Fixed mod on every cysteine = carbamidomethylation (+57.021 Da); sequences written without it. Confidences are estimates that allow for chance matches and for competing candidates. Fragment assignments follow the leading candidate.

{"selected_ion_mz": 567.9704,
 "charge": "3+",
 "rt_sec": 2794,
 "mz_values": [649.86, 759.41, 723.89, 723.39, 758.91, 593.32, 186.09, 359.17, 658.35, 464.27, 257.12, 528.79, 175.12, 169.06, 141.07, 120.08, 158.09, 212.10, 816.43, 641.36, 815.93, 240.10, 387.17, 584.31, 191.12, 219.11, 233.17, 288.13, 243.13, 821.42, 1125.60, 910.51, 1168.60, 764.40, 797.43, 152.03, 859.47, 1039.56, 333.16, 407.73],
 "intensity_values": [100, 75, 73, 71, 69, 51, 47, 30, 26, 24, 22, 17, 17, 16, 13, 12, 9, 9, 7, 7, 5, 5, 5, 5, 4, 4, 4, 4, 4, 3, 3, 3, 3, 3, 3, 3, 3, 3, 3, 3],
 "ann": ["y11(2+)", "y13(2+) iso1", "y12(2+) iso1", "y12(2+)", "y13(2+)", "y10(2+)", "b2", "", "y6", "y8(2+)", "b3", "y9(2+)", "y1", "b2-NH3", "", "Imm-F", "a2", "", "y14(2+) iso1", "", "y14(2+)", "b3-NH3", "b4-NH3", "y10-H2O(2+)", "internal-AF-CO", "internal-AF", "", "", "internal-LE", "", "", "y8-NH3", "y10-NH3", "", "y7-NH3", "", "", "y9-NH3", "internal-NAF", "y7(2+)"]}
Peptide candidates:
  ANAFLEELRPGSLER, very strong, 99%
Chemical formula: C74H120N22O24
Theoretical neutral mass: 1700.8846 Da
Share of listed intensity explained: 89%
Backbone bonds with an ion: 10 of 14
Source protein: Coagulation factor VII (F7, P08709)
Protein positions: 61-75
Organism: Homo sapiens
Measured neutral mass: 1700.889 Da
Order not fixed by the main ion series: P10-E14

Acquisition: Organism: Homo sapiens. Digestion protease: trypsin. Fragmentation technique: HCD.